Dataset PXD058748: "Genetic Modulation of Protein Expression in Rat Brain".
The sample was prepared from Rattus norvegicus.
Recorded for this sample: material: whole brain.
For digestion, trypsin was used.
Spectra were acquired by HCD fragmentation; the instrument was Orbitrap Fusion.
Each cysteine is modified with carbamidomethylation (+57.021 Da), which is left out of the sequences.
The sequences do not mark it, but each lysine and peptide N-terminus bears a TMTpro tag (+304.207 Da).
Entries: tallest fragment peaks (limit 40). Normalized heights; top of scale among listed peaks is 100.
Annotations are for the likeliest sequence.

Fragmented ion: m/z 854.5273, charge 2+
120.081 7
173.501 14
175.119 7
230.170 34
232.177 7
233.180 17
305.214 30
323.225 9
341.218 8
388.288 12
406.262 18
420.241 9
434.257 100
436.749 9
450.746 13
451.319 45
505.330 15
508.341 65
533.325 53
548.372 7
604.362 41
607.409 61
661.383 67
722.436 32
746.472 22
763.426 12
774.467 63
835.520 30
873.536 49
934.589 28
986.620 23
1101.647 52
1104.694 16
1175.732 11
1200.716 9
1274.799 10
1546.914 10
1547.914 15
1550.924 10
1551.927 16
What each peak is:
- y1+, 451.319
- y2+, 508.341
- y3+, 607.409
- y4+, 722.436
- y5+, 835.520
- y6+, 934.589
- y8+, 1104.694
- y9+, 1175.732
- y10+, 1274.799
- b1+, 434.257
- b2+, 533.325
- b3+, 604.362
- b4+, 661.383
- b5+, 774.467
- b6+, 873.536
- b7+, 986.620
- b8+, 1101.647
- b9+, 1200.716
- a1+, 406.262
- a2+, 505.330
- a5+, 746.472
- internal VAGI, 341.218
- cleaved tag, 305.214
Possible sequences:
#1 EVAGIVLDVGK (confidence 99%)
Modified residues: only the fixed ones | Monoisotopic mass: 1707.0428 Da | Precursor mass error: -1.6 ppm | Backbone bonds with an ion: 10 of 10 | Neutral mass: 1707.040 Da | Stretches of unproven order: none